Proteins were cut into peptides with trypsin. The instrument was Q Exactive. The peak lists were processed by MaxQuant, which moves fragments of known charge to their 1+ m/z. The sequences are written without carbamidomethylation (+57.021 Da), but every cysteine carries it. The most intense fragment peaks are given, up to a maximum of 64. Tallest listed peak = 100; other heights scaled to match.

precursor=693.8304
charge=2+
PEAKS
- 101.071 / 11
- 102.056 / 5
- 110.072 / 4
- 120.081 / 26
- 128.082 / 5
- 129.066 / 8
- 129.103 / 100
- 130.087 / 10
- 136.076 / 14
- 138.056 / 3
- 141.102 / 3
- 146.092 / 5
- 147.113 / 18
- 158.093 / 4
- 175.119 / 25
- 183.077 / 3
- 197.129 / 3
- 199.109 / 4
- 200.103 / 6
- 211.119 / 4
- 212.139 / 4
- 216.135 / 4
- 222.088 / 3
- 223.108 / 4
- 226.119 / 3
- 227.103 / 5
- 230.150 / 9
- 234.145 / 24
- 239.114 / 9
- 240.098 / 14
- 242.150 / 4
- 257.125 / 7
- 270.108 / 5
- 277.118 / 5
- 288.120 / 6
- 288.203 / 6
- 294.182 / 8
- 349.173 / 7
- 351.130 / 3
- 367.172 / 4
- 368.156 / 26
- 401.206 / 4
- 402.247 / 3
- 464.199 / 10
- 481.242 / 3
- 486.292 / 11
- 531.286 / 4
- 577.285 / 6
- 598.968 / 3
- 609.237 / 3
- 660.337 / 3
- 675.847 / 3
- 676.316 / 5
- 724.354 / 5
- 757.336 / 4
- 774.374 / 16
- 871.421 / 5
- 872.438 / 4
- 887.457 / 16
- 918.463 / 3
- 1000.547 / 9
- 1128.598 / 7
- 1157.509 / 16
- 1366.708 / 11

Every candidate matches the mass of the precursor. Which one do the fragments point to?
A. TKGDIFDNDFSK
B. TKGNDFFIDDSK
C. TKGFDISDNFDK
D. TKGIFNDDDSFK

B fits best.

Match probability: 0.99
Explained peaks:
129.103 → y(1)-H2O
120.081 → immonium F
234.145 → y(2)
147.113 → y(1)
1157.509 → y(10)
130.087 → y(1)-NH3
464.199 → y(4)
230.150 → b(2)
349.173 → y(3)
577.285 → y(5)
724.354 → y(6)
871.421 → y(7)
216.135 → y(2)-H2O
212.139 → b(2)-H2O